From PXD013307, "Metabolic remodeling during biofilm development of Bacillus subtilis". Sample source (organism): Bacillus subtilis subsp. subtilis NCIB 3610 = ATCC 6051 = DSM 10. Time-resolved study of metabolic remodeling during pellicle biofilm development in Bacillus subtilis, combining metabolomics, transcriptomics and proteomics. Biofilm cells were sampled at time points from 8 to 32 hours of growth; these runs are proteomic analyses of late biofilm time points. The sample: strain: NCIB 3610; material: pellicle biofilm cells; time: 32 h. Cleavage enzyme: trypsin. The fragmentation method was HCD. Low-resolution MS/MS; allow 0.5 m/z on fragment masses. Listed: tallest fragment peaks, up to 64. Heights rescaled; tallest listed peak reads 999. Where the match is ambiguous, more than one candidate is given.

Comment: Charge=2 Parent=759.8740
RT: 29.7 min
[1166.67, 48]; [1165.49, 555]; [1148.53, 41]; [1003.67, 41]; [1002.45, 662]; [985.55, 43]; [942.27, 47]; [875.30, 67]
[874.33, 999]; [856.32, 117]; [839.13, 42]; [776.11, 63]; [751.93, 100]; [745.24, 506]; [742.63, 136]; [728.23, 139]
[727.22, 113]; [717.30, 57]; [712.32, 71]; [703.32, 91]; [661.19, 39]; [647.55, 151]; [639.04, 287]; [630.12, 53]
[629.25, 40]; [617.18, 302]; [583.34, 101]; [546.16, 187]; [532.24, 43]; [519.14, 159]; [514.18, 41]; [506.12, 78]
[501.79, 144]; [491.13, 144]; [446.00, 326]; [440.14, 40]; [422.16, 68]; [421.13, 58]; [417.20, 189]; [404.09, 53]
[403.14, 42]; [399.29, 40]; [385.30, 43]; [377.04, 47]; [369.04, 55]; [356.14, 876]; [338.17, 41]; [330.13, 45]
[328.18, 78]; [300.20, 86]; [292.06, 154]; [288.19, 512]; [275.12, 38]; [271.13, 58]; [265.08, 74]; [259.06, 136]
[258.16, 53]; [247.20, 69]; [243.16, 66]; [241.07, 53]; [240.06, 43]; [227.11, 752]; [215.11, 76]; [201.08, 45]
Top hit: IEGITDLRDESDR (90%)
Formula: C61H103N19O26
Calculated monoisotopic mass: 1517.7322 Da
Error: +0.8 ppm
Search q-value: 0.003
Taxon: Bacillus subtilis
Observed mass: 1517.733 Da
Fragment ions: 446.00 y7++; 639.04 y11++; 742.63 b7; 703.32 y12++; 300.20 b3; 506.12 y4; 215.11 a2; 243.16 b2; 377.04 y3; 385.30 a4; 985.55 a9; 514.18 b5; 629.25 b6